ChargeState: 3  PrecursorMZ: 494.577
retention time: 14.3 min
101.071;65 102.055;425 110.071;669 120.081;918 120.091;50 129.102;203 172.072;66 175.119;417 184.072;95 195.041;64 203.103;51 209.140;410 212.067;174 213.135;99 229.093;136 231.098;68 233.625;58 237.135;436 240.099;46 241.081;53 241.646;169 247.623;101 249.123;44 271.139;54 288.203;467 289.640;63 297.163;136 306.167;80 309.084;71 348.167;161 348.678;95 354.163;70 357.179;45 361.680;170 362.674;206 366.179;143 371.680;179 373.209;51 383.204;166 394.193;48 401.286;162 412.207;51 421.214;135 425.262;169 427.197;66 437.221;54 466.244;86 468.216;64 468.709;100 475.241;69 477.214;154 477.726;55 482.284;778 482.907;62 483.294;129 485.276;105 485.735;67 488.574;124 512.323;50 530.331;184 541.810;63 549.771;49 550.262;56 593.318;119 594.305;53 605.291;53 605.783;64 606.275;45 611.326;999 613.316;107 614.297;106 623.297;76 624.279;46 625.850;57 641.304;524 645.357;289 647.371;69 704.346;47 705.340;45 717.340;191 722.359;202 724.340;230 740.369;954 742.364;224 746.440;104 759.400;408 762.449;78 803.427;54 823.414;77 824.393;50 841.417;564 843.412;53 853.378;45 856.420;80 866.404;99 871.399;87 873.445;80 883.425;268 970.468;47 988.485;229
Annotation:
101.071	immonium Q
102.055	immonium E
110.071	immonium H
120.081	immonium F
175.119	y(1)
203.103	TE-CO internal
209.140	a(2)
213.135	y(3)²⁺
231.098	TE internal
237.135	b(2)
241.646	y(4)²⁺
247.623	b(4)²⁺
249.123	FT internal
288.203	y(2)
297.163	y(5)-H2O²⁺
306.167	y(5)²⁺
348.167	b(3)-H2O
357.179	VEQ internal
361.680	y(6)-H2O²⁺
362.674	b(6)-H2O²⁺
366.179	b(3)
371.680	b(6)²⁺
412.207	y(7)-H2O²⁺
421.214	y(7)²⁺
425.262	y(3)
427.197	b(7)-H2O²⁺
477.214	b(4)-NH3
482.284	y(4)
488.574	precursor-H2O³⁺
549.771	y(9)-H2O²⁺
550.262	y(9)-NH3²⁺
593.318	y(5)-H2O
594.305	y(5)-NH3
611.326	y(5)
614.297	y(10)-H2O²⁺
623.297	y(10)²⁺
624.279	b(5)-NH3
641.304	b(5)
722.359	y(6)-H2O
724.340	b(6)-H2O
740.369	y(6)
823.414	y(7)-H2O
824.393	y(7)-NH3
841.417	y(7)
853.378	b(7)-H2O
871.399	b(7)
970.468	y(8)-H2O
988.485	y(8)
What it could be:
1. HVEQFTEEGHLR (high, 99%)
Modified residues: none
Theoretical neutral mass: 1480.7059 Da
Intensity explained: 69%
Cleavages seen: 10 of 11
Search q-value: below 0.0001
Protein match: Isocitrate dehydrogenase [NADP] (Celly_0015, F0RFA8)
Protein positions: 585-596
Species: Cellulophaga lytica
Residues the ladder does not order: H1-V2
Further peaks fit a co-eluting peptide: NNNDEILR, 2+, precursor 494.25. Ions: b(2) 229.093, y(3) 401.286, y(4) 530.331, y(5) 645.357, y(6) 759.400, y(7) 873.445

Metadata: The study covers Cellulophaga lytica and Pseudosulfitobacter pseudonitzschiae. Recorded for this sample: material: cells from agar colonies; medium: RMAR agar (1.2% agar). Enzyme: trypsin. Tandem mass spectra were obtained on Orbitrap Exploris 480 by means of HCD fragmentation.